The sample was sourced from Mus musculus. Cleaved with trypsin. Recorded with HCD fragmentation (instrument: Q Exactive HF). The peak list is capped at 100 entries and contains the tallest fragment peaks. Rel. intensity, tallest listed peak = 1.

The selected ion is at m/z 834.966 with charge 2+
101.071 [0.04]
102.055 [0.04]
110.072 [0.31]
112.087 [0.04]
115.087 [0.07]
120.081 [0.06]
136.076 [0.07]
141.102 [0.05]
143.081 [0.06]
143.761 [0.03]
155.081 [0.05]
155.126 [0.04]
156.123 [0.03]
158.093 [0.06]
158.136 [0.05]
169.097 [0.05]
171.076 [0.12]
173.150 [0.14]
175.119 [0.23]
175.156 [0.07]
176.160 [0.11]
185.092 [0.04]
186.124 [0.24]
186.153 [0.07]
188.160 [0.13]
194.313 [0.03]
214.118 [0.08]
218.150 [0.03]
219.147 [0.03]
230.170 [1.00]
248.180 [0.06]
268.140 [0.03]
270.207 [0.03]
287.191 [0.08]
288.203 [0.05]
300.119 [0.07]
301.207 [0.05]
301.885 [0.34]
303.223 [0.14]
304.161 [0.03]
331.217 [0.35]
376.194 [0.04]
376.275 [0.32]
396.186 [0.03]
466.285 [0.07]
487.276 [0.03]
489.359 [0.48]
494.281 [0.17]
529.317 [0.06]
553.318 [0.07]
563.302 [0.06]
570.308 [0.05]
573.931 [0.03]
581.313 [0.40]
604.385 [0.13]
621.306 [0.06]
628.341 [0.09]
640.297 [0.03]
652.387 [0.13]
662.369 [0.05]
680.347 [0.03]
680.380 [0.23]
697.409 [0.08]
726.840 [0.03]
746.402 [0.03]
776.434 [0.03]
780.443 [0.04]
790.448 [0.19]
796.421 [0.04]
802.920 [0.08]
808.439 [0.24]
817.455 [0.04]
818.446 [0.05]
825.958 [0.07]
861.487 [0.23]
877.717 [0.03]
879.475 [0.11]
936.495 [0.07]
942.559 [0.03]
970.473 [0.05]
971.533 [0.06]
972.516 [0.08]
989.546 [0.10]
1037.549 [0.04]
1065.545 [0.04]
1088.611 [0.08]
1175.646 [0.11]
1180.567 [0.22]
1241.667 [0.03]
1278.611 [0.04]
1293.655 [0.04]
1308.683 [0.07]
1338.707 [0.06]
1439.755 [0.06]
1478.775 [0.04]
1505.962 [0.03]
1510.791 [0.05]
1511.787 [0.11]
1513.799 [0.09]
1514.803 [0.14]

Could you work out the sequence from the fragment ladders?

A precursor at m/z 834.966 with charge 2+ means a neutral mass of 1667.917 Da.

y ions read from the C-terminal end; the starting point is water plus a proton (19.018):
y1 376.275: +357.257 = K(+229.16)
y2 489.359: +113.084 = L/I
y3 604.385: +115.026 = D
y(n) 790.448: +186.063 = a mass that would fit W, or A + D, or E + G
y(n) 861.487: +71.039 = A
y(n) 989.546: +128.059 = Q
y(n) 1088.611: +99.065 = V
y(n) 1175.646: +87.035 = S
y(n) 1338.707: +163.061 = Y
Last y ion to MH+: 330.22 = T with the terminal +229.16

b series, N-terminal end first, starting from the mass of a proton (1.007):
b1 331.217: +330.210 = T with the terminal +229.16
b2 494.281: +163.064 = Y
b3 581.313: +87.032 = S
b4 680.380: +99.067 = V
b5 808.439: +128.059 = Q
b6 879.475: +71.036 = A
b7 936.495: +57.020 = G
b8 1065.545: +129.050 = E
b9 1180.567: +115.022 = D
b10 1293.655: +113.088 = L/I
From the last b ion to the whole peptide (MH+ - H2O): 357.26 = K(+229.16)

Peptide: [TMT6plex]-TYSVQAGEDLK[TMT6plex] | calculated mass: 1667.914 Da. The steps do not tell L from I, so the letters chosen there are not shown by the ladders.

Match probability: 0.99
Fragment assignments:
101.07  Imm-Q
102.06  Imm-E
136.08  Imm-Y
230.17  cleaved tag
303.22  a1
331.22  b1
376.28  y1
466.29  a2
489.36  y2
494.28  b2
553.32  a3
563.30  b3-H2O
581.31  b3
604.39  y3
652.39  a4
662.37  b4-H2O
680.38  b4
780.44  a5
790.45  y5
808.44  b5
825.96  precursor-H2O(2+)
861.49  y6
879.48  b6
936.50  b7
971.53  y7-H2O
972.52  y7-NH3
989.55  y7
1037.55  a8
1065.55  b8
1088.61  y8
1175.65  y9
1180.57  b9
1293.66  b10
1338.71  y10